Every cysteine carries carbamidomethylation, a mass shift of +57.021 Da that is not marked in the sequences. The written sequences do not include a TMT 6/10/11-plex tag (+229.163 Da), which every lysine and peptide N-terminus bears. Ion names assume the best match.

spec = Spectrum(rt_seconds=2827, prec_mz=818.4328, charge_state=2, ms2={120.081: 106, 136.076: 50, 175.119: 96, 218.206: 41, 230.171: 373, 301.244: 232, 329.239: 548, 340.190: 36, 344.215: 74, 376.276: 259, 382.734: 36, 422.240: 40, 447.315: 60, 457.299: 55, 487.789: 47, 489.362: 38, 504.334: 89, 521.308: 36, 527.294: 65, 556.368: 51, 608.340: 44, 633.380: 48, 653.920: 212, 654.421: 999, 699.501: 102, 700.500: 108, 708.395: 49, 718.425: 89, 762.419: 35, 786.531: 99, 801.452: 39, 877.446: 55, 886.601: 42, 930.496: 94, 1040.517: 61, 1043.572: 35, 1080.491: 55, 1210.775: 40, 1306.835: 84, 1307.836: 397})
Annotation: 175.119 y1, 1080.491 y10, 344.215 b1, 457.299 b2, 556.368 b3, 120.081 imm. F, 230.171 intact tag
Proposed sequence: NLVAFVSEEAGDR, 0.90
Formula: C68[13C]4H115N18[15N]O24
Calculated monoisotopic mass: 1634.8467 Da
Source protein: RCG42703, isoform CRA_a (Psmg3, A6K1T8)
Protein's organism: Rattus norvegicus

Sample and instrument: The sample under study is from Rattus norvegicus. Digest: trypsin. Recorded with HCD fragmentation (instrument: Q Exactive HF).